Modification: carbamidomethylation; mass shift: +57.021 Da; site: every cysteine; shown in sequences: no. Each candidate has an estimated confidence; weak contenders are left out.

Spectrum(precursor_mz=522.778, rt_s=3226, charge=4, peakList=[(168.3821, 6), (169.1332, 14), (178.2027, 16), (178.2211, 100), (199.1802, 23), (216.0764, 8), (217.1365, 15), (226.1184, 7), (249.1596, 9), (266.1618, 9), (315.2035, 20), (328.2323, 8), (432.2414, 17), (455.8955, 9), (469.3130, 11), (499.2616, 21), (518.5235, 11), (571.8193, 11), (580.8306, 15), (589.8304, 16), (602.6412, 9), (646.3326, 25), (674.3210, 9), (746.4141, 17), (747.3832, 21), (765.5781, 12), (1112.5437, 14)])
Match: LLK(gg)GAEHITTYTFNTHK [fairly high]
PTMs: a diglycine remnant of ubiquitin on K3 | Molecular formula: C94H146N26O28 | Calculated mass: 2087.0800 Da | Bond coverage: 7 of 16 | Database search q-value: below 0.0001 | Protein: Centromere protein V (CENPV, Q7Z7K6) | Location: 194-210 | Protein's organism: Homo sapiens | Neutral mass: 2087.083 Da
Matched peaks: y4 at 499.2616; y5 +F at 646.3326; y6 +T at 747.3832; y9 +TTY at 1112.5437; b3 +LLK(gg) at 469.3130; b7++ at 432.2414; b10++ +ITT at 589.8304; y2-H2O at 266.1618; b10-H2O++ at 580.8306; a2 at 199.1802; precursor-NH3++++ at 518.5235

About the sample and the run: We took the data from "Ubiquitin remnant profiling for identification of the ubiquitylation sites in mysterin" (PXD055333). The biological material was derived from Homo sapiens. Sample conditions: strain: HEK293T; material: cells; genotype: mysterin RING finger mutant (H4014N) overexpression; extract: K-ε-GG ubiquitin remnant peptide enrichment. Proteins were proteolysed with trypsin. Precursors were fragmented using HCD; instrument: Orbitrap Fusion Lumos.